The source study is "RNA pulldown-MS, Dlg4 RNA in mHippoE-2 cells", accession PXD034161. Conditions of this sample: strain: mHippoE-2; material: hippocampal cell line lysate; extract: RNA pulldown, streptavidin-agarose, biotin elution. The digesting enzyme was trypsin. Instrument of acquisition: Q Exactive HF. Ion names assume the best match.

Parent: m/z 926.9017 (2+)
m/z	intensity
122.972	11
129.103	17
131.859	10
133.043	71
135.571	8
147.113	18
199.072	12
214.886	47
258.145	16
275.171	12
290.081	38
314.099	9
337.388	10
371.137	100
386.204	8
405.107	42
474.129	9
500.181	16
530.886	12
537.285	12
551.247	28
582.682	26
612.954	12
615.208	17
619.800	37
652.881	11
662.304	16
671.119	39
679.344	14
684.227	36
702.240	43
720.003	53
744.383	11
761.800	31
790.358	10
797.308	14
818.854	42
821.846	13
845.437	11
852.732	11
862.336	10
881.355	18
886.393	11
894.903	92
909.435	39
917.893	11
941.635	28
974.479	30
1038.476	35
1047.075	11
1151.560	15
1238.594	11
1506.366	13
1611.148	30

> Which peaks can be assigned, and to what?
129.103 = y1-H2O, 133.043 = Imm-C(cam), 147.113 = y1, 258.145 = y2-NH3, 275.171 = y2, 371.137 = b3, 386.204 = y3-H2O, 405.107 = int(C(+57.02)ED), 500.181 = b4, 551.247 = y4, 615.208 = b5, 619.800 = y10 2+, 679.344 = y5, 684.227 = b6-H2O, 702.240 = b6, 797.308 = b7-H2O, 821.846 = y13 2+, 845.437 = y7-CH4SO, 894.903 = precursor-CH4SO 2+, 909.435 = y7, 917.893 = precursor-H2O 2+, 974.479 = y8-CH4SO, 1038.476 = y8, 1151.560 = y9, 1238.594 = y10

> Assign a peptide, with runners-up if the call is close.
- (-17.03)-QVC(+57.02)EDSLETEKM(+15.99)EQK [99%]